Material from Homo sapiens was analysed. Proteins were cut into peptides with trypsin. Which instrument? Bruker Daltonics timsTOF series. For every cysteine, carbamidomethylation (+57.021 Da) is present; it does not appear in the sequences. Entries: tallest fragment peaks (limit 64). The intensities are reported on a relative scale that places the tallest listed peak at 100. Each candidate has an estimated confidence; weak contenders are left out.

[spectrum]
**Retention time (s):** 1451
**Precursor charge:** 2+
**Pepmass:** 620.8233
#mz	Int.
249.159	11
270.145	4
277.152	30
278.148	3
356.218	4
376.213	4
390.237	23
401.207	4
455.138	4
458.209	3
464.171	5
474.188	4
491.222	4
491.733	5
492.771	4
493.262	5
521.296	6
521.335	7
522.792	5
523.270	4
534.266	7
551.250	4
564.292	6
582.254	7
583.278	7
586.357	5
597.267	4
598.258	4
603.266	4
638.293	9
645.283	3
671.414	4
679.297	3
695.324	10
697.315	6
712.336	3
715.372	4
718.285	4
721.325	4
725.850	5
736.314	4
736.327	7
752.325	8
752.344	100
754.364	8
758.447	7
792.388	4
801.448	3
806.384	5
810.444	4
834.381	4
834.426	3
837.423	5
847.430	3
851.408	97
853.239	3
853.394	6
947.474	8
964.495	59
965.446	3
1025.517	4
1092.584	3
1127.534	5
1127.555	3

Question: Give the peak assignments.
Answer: 249.159 -> a2+, 277.152 -> b2+, 390.237 -> b3+, 458.209 -> y3-NH3+, 638.293 -> y4+, 695.324 -> y5+, 752.344 -> y6+, 834.381 -> y7-NH3+, 851.408 -> y7+, 947.474 -> y8-NH3+, 964.495 -> y8+, 1127.555 -> y9+

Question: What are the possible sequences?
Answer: IYIVGGYNWR
Confidence: 99%
Other possibilities: none

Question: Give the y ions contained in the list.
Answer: y4, y5, y6, y7, y8 and y9.

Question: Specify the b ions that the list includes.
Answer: b2 and b3.

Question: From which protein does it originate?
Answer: Kelch-like protein 26 (KLHL26, Q53HC5), residues 561 to 570.

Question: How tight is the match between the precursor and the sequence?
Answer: Against the calculated m/z of 620.8273, the error is -6.4 ppm.